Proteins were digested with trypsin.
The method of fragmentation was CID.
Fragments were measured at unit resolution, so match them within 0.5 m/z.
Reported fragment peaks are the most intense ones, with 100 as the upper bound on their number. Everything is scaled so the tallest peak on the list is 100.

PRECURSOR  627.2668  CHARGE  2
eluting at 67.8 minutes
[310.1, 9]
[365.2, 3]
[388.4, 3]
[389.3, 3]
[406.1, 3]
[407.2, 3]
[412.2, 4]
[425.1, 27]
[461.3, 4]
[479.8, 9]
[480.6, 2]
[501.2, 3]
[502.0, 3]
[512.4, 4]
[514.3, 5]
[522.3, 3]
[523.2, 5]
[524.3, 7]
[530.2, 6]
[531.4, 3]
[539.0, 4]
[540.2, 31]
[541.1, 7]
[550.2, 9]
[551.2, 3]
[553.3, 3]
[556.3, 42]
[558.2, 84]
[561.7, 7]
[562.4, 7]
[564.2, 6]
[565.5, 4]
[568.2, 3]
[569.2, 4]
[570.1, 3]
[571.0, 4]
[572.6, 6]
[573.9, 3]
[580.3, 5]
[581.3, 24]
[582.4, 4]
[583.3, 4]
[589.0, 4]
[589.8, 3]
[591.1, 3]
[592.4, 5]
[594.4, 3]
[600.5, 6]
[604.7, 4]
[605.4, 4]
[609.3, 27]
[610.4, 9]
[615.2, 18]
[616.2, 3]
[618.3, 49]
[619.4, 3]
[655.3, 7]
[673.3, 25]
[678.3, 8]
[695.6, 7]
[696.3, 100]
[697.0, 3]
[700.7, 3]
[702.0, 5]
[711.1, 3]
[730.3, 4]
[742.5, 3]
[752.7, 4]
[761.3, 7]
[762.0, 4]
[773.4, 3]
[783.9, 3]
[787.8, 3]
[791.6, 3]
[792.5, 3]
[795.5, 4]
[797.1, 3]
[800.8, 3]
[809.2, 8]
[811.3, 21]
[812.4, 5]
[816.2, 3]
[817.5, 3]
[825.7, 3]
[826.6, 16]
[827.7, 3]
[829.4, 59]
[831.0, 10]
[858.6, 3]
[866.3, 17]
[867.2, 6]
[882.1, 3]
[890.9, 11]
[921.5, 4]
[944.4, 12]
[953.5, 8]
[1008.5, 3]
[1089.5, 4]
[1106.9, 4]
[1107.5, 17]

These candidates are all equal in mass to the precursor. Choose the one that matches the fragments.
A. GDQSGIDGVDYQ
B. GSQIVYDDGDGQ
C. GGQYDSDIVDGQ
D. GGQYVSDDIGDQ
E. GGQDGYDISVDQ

Answer: A

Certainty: near certain
Labelled peaks: 310.1 is y2+, 425.1 is y3+, 524.3 is y4+, 540.2 is b6-H2O+, 558.2 is b6+, 564.2 is y5-NH3+, 581.3 is y5+, 582.4 is y5+ isotope, 618.3 is precursor-H2O++, 655.3 is b7-H2O+, 673.3 is b7+, 678.3 is y6-H2O+, 696.3 is y6+, 730.3 is b8+, 811.3 is b9-H2O+, 829.4 is b9+, 866.3 is y8+, 867.2 is y8+ isotope, 944.4 is b10+, 1089.5 is b11-H2O+, 1107.5 is b11+